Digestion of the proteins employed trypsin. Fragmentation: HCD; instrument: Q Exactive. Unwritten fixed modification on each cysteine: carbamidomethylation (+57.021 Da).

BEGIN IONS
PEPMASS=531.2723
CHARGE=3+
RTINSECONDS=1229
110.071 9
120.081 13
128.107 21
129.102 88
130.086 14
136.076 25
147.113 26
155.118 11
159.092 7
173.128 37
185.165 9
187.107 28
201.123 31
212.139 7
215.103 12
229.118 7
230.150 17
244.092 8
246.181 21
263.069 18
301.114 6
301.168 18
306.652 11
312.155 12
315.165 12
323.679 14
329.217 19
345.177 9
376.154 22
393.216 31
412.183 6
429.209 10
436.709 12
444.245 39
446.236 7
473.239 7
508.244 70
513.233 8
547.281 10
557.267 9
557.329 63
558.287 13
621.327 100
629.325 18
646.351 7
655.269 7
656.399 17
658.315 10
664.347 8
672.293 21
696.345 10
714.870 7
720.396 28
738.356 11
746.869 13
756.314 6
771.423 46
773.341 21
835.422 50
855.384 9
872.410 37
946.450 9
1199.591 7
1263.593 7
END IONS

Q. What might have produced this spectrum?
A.
* VTKDNAQDVLDM[+15.9949]VK (very high, 99%)

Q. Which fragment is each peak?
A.
ion	m/z
y5	621.327
y1-H2O	129.102
y4	508.244
y5-CH4SO	557.329
y7	835.422
y7-CH4SO	771.423
b4	444.245
b8	872.410
a2	173.128
b2	201.123
y3	393.216
y6	720.396
int. DV-CO	187.107
y1	147.113
int. LDM[+15.9949]	376.154
y2	246.181
b3	329.217
int. DM[+15.9949]	263.069
b6	629.325
int. TK	230.150
y6-CH4SO	656.399
y1-NH3	130.086
b5	558.287
y13^2+	746.869
b6^2+	315.165
b8^2+	436.709
int. DV	215.103
b6-NH3^2+	306.652
y13-NH3^2+	738.356
y12^2+	696.345
int. KDNA	429.209
b8-NH3	855.384
y8-NH3	946.450
int. TKD	345.177
int. QD	244.092
y12-CH4SO^2+	664.347
int. TK-H2O	212.139
y13-CH4SO^2+	714.870
b11	1199.591
y8-H2O^2+	473.239
int. LD	229.118
y11	1263.593
int. DNA	301.114

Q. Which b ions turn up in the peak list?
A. b2, b3, b4, b5, b6, b8 and b11.

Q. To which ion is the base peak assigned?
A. The signal at m/z 621.327 corresponds to y5, namely the last 5 residues (LDMVK), charge 1+.